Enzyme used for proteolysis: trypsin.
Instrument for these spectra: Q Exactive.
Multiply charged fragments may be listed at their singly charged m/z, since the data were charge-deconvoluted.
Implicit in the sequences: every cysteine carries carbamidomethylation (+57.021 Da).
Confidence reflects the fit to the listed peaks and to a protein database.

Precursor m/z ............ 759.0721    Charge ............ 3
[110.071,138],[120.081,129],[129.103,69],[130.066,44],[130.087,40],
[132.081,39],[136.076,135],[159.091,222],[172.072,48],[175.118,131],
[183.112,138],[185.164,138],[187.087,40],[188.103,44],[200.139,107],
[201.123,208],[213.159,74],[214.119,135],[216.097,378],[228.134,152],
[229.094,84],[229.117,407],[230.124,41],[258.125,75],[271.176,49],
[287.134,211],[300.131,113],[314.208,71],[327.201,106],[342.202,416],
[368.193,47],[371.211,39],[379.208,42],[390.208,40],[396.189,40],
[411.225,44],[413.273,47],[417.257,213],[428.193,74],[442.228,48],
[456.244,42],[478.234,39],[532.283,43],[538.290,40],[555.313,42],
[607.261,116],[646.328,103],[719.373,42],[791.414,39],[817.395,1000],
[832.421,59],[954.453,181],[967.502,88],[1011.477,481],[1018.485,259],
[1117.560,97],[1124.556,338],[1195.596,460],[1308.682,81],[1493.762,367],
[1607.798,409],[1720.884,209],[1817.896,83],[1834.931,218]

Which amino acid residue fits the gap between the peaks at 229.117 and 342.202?
Delta = 113.085; match: leucine or isoleucine (L/I) (residue mass 113.084).

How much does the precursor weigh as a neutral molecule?
2274.194 Da; that is (m/z − 1.00728) times 3.

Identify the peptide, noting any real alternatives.
LDIVNLNGGAIALGHPLGCSGAR (99%)

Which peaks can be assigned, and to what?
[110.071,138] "immonium H",[120.081,129] "unassigned",[129.103,69] "unassigned",[130.066,44] "unassigned",[130.087,40] "unassigned",
[132.081,39] "unassigned",[136.076,135] "unassigned",[159.091,222] "unassigned",[172.072,48] "int NG",[175.118,131] "y1",
[183.112,138] "unassigned",[185.164,138] "int IV-CO",[187.087,40] "unassigned",[188.103,44] "unassigned",[200.139,107] "int NL-CO",
[201.123,208] "a2",[213.159,74] "int IV",[214.119,135] "int VN",[216.097,378] "int SGA",[228.134,152] "int NL",
[229.094,84] "int NGG",[229.117,407] "b2",[230.124,41] "unassigned",[258.125,75] "unassigned",[271.176,49] "unassigned",
[287.134,211] "unassigned",[300.131,113] "int NGGA",[314.208,71] "a3",[327.201,106] "int IVN",[342.202,416] "b3",
[368.193,47] "unassigned",[371.211,39] "unassigned",[379.208,42] "int ALGH",[390.208,40] "y4",[396.189,40] "unassigned",
[411.225,44] "unassigned",[413.273,47] "unassigned",[417.257,213] "unassigned",[428.193,74] "int PLGC",[442.228,48] "int DIVN",
[456.244,42] "unassigned",[478.234,39] "unassigned",[532.283,43] "unassigned",[538.290,40] "b5-NH3",[555.313,42] "b5",
[607.261,116] "y6",[646.328,103] "y13-NH3²⁺",[719.373,42] "unassigned",[791.414,39] "unassigned",[817.395,1000] "y8",
[832.421,59] "unassigned",[954.453,181] "y9",[967.502,88] "unassigned",[1011.477,481] "y10",[1018.485,259] "unassigned",
[1117.560,97] "unassigned",[1124.556,338] "y11",[1195.596,460] "y12",[1308.682,81] "y13",[1493.762,367] "y16",
[1607.798,409] "y17",[1720.884,209] "y18",[1817.896,83] "y19-NH3",[1834.931,218] "y19"

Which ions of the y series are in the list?
y1, y4, y6, y8, y9, y10, y11, y12, y13, y16, y17, y18 and y19.

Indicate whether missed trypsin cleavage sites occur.
Missed cleavages: none.